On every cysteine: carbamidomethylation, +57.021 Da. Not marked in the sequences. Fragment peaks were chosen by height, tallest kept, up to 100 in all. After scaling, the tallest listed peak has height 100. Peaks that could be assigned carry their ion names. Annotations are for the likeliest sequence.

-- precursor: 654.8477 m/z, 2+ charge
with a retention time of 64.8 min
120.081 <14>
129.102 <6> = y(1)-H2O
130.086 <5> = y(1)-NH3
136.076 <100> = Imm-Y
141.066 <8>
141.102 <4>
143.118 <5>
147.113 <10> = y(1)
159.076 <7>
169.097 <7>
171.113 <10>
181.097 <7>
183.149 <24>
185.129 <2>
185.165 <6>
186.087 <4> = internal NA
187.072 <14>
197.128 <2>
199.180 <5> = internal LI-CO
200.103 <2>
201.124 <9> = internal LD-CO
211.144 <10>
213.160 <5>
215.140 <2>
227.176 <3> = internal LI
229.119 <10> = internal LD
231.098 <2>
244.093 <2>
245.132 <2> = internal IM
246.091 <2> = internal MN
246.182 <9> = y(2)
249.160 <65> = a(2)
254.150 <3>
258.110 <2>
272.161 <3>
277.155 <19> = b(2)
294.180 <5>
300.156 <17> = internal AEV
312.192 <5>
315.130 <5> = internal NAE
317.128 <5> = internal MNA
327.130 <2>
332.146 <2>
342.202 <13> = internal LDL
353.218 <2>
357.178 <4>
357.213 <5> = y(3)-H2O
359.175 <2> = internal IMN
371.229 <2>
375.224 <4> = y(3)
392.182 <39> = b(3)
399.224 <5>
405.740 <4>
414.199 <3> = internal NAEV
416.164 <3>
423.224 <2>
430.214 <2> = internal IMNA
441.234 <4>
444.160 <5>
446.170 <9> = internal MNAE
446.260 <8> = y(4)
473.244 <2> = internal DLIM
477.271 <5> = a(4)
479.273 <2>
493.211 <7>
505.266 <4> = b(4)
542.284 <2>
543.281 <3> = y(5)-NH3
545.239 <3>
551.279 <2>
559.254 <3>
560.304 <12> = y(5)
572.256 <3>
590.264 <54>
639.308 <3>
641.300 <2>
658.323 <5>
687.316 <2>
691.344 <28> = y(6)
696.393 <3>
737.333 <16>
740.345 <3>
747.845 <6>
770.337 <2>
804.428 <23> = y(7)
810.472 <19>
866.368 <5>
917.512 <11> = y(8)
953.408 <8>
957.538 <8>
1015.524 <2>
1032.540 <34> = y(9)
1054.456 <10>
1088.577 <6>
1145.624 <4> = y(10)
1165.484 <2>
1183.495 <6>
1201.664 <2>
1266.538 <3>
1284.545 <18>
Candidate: YLDLIMNAEVK
Confidence in the match: confident, 99%
Mods: none
Monoisotopic mass: 1307.6795 Da
Bond coverage: 10 of 10
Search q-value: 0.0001
Protein's organism: Dehalobacter restrictus
Measured neutral mass: 1307.681 Da
Residues the ladder does not order: none

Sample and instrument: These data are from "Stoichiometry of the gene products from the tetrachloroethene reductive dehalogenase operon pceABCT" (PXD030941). organism=Dehalobacter restrictus. Peptides were produced with trypsin as the protease. Fragmentation: HCD; instrument: Orbitrap Exploris 480.